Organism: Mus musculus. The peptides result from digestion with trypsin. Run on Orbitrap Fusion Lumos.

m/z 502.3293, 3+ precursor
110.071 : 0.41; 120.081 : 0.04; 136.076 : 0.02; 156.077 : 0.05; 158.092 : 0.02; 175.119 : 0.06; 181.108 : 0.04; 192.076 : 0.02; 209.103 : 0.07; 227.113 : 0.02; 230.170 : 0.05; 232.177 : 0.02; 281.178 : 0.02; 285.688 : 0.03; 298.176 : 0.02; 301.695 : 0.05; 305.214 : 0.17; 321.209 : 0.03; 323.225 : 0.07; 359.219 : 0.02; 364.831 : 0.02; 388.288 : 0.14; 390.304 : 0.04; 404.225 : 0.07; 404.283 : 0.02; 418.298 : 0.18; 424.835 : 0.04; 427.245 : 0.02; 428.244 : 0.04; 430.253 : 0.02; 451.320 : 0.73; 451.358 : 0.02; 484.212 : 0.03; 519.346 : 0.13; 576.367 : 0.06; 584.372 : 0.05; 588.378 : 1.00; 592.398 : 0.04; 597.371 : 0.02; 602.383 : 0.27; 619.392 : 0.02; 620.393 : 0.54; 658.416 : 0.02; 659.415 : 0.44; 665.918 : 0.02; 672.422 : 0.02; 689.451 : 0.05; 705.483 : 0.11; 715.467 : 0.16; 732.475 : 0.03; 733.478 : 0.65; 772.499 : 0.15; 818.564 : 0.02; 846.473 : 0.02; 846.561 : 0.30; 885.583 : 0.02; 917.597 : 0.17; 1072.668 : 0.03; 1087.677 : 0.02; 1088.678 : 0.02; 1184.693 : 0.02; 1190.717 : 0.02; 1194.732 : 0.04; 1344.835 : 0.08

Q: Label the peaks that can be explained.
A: 451.320 [y1 +K(+304.21)], 588.378 [y2 +H], 659.415 [y3 +A], 772.499 [y4 +L], 885.583 [y5 +L], 1087.677 [y7 +TT], 418.298 [b1 +(+304.21)-L], 519.346 [b2 +T], 620.393 [b3 +T], 733.478 [b4 +L], 846.561 [b5 +L], 917.597 [b6 +A], 602.383 [b3-H2O], 715.467 [b4-H2O], 390.304 [a1], 592.398 [a3], 705.483 [a4], 818.564 [a5], 181.108 [internal-AH-CO], 209.103 [internal-AH], 110.071 [immonium H], 305.214 [tag ion], 1088.678 [y7 isotope]

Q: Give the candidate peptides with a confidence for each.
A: (+304.21)-LTTLLAHK(+304.21)
Confidence: near certain, 99%
Could also be: -

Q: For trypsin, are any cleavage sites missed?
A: None present.